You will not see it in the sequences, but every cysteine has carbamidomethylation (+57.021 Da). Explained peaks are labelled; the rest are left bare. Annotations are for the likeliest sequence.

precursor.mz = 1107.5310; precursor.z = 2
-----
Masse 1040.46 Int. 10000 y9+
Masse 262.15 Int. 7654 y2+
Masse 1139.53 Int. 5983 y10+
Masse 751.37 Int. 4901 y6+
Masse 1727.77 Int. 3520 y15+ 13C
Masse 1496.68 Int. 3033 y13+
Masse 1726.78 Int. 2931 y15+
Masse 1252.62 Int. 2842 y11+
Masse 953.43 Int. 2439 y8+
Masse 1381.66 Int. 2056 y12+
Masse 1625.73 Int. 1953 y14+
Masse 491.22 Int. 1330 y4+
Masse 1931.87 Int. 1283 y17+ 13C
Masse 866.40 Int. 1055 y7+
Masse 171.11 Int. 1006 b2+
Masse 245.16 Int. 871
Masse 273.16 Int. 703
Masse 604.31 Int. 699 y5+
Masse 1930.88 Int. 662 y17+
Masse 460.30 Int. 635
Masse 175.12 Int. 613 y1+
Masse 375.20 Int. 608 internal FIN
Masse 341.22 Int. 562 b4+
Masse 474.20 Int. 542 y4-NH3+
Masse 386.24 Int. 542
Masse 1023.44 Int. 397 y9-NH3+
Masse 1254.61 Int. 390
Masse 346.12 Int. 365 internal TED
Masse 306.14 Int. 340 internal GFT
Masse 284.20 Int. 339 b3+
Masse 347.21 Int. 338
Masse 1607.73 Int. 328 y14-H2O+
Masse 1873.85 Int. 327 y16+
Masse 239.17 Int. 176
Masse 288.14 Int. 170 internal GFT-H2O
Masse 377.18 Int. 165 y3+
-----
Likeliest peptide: GILGFTEDELVSSDFINDSR - 99%
Modifications: none
Molecular formula: C96H148N24O36
Bond coverage: 18 of 19
Protein match: Glyceraldehyde-3-phosphate dehydrogenase (LMXM_29_2980, E9B170)
Position in protein: 288-307
Taxon: Leishmania mexicana

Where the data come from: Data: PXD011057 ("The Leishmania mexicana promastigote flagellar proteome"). The sample is from Leishmania mexicana MHOM/GT/2001/U1103. Calcium shock and shearing, sucrose gradient centrifugation, 1% octylglucoside soluble/insoluble split; SDS-PAGE lanes cut into eight gel slices, TCEP/iodoacetamide, PNGase F deglycosylation, trypsin digestion, C18 desalting; Ultimate 3000 RSLCnano coupled to Q Exactive Orbitrap. Conditions of this sample: run type: fraction series; time: promastigote stage; material: deflagellated cell bodies; extract: detergent-soluble (1% octylglucoside supernatant); fraction: gel slice 3. The protein sample was treated with trypsin for digestion. Spectra were acquired on Q Exactive.